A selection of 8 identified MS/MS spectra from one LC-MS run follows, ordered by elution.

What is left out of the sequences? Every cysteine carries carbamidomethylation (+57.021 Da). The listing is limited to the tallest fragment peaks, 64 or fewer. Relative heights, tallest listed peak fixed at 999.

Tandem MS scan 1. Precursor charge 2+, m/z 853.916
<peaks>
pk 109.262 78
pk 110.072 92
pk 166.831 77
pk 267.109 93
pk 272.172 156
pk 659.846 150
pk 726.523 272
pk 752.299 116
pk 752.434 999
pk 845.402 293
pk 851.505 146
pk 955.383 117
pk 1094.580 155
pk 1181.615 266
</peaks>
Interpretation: MQEHSDQVPVGNIPR (90%)
Mods: none
Protein match: DNA replication licensing factor MCM7 (MCM7, P33993)
Measured neutral mass: 1705.817 Da
Order not shown by the fragments: M1-E3, D6-Q7, P9-I13, P14-R15
Labelled peaks: Imm-H = 110.072, y(2) = 272.172, y(12)(2+) = 659.846, y(7) = 752.434, parent-NH3(2+) = 845.402, y(8) = 851.505, b(8) = 955.383, y(10) = 1094.580, y(11) = 1181.615

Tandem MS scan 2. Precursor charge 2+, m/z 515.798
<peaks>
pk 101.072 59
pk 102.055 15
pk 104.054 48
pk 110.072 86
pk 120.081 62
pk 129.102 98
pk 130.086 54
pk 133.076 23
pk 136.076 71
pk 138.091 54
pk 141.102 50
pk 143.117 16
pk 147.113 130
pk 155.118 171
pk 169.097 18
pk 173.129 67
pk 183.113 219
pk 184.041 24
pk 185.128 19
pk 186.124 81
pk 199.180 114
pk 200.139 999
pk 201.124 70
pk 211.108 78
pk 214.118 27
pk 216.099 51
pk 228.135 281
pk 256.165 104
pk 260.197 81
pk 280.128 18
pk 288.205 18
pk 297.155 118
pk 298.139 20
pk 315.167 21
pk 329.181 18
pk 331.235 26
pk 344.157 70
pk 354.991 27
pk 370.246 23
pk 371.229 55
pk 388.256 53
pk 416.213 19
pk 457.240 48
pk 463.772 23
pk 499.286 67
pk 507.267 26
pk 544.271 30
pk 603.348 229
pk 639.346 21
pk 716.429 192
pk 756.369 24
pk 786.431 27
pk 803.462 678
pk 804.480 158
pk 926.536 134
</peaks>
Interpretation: NLSLSQQLK (99%)
Mods: none
Protein match: Phosphopentomutase (PGM2, Q96G03)
Measured neutral mass: 1029.581 Da
Order not shown by the fragments: N1-L2, S5-Q6
Labelled peaks: Imm-Q = 101.072, y(1)-H2O = 129.102, y(1)-NH3 = 130.086, y(1) = 147.113, internal LS-CO = 173.129, internal LS-H2O = 183.113, a(2) = 200.139, internal LS = 201.124, b(2)-NH3 = 211.108, internal SQ = 216.099, b(2) = 228.135, y(2) = 260.197, b(3)-H2O = 297.155, b(3)-NH3 = 298.139, b(3) = 315.167, internal LSQ = 329.181, internal SQQ = 344.157, y(3)-H2O = 370.246, y(3)-NH3 = 371.229, y(3) = 388.256, internal SLSQ = 416.213, internal LSQQ = 457.240, y(4)-NH3 = 499.286, y(5) = 603.348, y(6) = 716.429, y(7)-NH3 = 786.431, y(7) = 803.462

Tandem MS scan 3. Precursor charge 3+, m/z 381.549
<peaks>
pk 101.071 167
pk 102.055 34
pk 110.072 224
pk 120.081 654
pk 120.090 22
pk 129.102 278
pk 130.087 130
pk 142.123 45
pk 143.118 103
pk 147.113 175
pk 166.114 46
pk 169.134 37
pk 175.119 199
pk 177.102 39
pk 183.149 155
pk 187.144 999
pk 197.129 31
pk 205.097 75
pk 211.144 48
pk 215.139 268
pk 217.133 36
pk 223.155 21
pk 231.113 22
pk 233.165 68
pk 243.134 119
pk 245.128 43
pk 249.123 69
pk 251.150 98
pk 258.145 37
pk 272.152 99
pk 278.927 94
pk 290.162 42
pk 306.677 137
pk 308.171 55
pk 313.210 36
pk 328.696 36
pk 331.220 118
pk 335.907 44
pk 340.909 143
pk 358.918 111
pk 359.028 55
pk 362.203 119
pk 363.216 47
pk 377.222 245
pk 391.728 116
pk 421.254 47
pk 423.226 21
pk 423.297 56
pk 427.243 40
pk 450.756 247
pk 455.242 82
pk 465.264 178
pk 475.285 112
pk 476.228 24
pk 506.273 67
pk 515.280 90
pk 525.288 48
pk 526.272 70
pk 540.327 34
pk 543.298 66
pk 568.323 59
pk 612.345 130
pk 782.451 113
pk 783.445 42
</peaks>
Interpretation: IEFPLPDRR (99%)
Mods: none
Protein match: 26S proteasome regulatory subunit 6B (PSMC4, P43686)
Measured neutral mass: 1141.625 Da
Order not shown by the fragments: P6-D7
Labelled peaks: Imm-E = 102.055, Imm-F = 120.081, y(2)(2+) = 166.114, y(1) = 175.119, a(2) = 215.139, b(2) = 243.134, y(4)(2+) = 272.152, y(2)-H2O = 313.210, y(5)(2+) = 328.696, y(2) = 331.220, a(3) = 362.203, y(6)(2+) = 377.222, internal PLPD = 423.226, y(7)(2+) = 450.756, y(8)-H2O(2+) = 506.273, y(8)(2+) = 515.280, y(4)-H2O = 525.288, y(4)-NH3 = 526.272, y(4) = 543.298

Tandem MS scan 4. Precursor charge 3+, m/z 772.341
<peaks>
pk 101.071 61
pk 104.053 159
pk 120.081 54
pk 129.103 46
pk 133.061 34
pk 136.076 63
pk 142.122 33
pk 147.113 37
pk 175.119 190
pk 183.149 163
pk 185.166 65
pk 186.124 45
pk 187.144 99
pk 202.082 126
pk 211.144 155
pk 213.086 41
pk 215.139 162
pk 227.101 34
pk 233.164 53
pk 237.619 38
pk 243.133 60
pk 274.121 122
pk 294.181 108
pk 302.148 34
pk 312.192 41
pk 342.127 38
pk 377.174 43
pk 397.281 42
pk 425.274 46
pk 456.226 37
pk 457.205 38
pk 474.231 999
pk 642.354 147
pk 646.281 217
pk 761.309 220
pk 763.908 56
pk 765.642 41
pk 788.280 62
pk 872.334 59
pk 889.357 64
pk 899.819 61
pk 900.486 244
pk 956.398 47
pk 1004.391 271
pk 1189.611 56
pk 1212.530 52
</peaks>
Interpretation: LTPLPEDNSMNVDQDGDPSDR (99%)
Mods: none
Protein match: DNA-dependent protein kinase catalytic subunit (PRKDC, P78527)
Measured neutral mass: 2314.001 Da
Order not shown by the fragments: L1-T2, P5-V12, G16-D17, S19-D20
Labelled peaks: Imm-Q = 101.071, Imm-M = 104.053, y(1) = 175.119, internal PL-CO = 183.149, a(2) = 187.144, internal NS = 202.082, internal PL = 211.144, internal DP = 213.086, b(2) = 215.139, internal PE = 227.101, y(4)(2+) = 237.619, b(3)-H2O = 294.181, b(3) = 312.192, internal PED = 342.127, y(3) = 377.174, a(4) = 397.281, b(4) = 425.274, y(4)-H2O = 456.226, y(4)-NH3 = 457.205, y(4) = 474.231, y(6) = 646.281, y(7) = 761.309, y(8)-NH3 = 872.334, y(8) = 889.357, y(9) = 1004.391

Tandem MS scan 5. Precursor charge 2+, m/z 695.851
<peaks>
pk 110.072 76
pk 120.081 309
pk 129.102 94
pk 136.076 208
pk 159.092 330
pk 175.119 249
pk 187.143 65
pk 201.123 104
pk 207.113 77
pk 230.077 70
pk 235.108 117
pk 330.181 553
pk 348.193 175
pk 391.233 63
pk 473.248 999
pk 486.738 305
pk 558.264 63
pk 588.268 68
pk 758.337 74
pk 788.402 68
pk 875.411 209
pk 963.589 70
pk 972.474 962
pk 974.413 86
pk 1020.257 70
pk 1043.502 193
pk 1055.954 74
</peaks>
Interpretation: FSIAPSSLDPSNR (99%)
Mods: none
Protein match: Serine/threonine-protein kinase PLK1 (PLK1, P53350)
Measured neutral mass: 1389.687 Da
Order not shown by the fragments: F1-S2, S7-L8, P10-N12
Labelled peaks: Imm-F = 120.081, y(1) = 175.119, internal SI = 201.123, a(2) = 207.113, b(2) = 235.108, b(3)-H2O = 330.181, b(3) = 348.193, y(4) = 473.248, y(9)(2+) = 486.738, y(5) = 588.268, y(7) = 788.402, y(8) = 875.411, y(9) = 972.474, y(10) = 1043.502

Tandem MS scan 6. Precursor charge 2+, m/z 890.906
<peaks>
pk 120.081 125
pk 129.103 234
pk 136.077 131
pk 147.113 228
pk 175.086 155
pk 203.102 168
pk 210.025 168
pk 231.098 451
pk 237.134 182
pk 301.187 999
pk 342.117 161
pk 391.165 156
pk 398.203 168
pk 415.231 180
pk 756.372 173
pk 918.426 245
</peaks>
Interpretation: TEFDQEIDMGSLNPGK (90%)
Mods: none
Protein match: Hexokinase-2 (HK2, P52789)
Measured neutral mass: 1779.797 Da
Order not shown by the fragments: T1-E2, F3-I7, D8-L12, P14-G15
Labelled peaks: Imm-F = 120.081, y(1)-H2O = 129.103, y(1) = 147.113, a(2) = 203.102, b(2) = 231.098, y(3) = 301.187, y(4)-NH3 = 398.203, y(4) = 415.231, y(9) = 918.426

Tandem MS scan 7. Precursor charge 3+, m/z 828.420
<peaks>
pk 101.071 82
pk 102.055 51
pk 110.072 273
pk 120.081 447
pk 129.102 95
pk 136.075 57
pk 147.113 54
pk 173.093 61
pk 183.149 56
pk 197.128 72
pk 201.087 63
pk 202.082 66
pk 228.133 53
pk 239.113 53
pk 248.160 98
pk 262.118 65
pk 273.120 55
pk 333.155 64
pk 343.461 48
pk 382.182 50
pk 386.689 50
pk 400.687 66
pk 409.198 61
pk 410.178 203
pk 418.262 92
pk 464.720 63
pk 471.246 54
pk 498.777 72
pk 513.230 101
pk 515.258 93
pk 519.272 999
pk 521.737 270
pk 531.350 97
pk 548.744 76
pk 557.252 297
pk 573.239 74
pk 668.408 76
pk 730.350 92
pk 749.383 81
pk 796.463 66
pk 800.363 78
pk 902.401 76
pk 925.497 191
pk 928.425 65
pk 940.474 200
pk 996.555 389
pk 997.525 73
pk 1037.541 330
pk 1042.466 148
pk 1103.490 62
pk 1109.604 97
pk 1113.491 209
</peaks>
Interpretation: SNAHYNLQNAFNLAEQHLGLTK (99%)
Mods: none
Protein match: Spectrin beta chain, non-erythrocytic 1 (SPTBN1, Q01082)
Measured neutral mass: 2482.238 Da
Order not shown by the fragments: S1-N2, N6-L7, F11-L13, G19-L20
Labelled peaks: Imm-Q = 101.071, Imm-E = 102.055, Imm-H = 110.072, Imm-F = 120.081, y(1)-H2O = 129.102, Imm-Y = 136.075, y(1) = 147.113, internal AE-CO = 173.093, internal AE = 201.087, b(2) = 202.082, internal NL = 228.133, y(2) = 248.160, internal FN = 262.118, b(3) = 273.120, internal NAF = 333.155, a(4) = 382.182, b(7)(2+) = 400.687, b(4) = 410.178, y(4) = 418.262, b(8)(2+) = 464.720, y(9)(2+) = 498.777, b(9)-NH3(2+) = 513.230, b(9)(2+) = 521.737, y(5) = 531.350, b(10)-NH3(2+) = 548.744, b(10)(2+) = 557.252, b(5) = 573.239, y(6) = 668.408, y(7) = 796.463, b(7) = 800.363, y(8) = 925.497, b(8) = 928.425, y(9) = 996.555, y(18)(2+) = 1037.541, b(9) = 1042.466, b(10) = 1113.491

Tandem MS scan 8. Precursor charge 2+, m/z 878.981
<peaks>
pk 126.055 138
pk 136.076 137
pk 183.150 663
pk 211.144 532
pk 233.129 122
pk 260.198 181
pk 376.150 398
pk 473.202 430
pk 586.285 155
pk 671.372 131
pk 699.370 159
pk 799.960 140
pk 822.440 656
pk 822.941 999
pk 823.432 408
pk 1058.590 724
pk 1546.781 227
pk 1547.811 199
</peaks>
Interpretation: LPPYDIPGMVSVVELK (90%)
Mods: none
Protein match: Nuclear pore complex protein Nup160 (NUP160, Q12769)
Measured neutral mass: 1755.947 Da
Order not shown by the fragments: P3-D5, P7-E14, L15-K16
Labelled peaks: Imm-Y = 136.076, a(2) = 183.150, b(2) = 211.144, y(2) = 260.198, internal PYD = 376.150, internal PPYD = 473.202, b(5) = 586.285, a(6) = 671.372, b(6) = 699.370, y(15)(2+) = 822.440, y(15)(2+) isotope = 822.941, y(10) = 1058.590

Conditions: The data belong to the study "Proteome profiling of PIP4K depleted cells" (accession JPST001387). Material from Homo sapiens was analysed. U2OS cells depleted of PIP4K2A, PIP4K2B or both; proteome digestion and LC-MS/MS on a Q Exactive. Experimental condition: strain: U2OS; material: cells. Digestion protease: trypsin. Mass spectrometer: Q Exactive.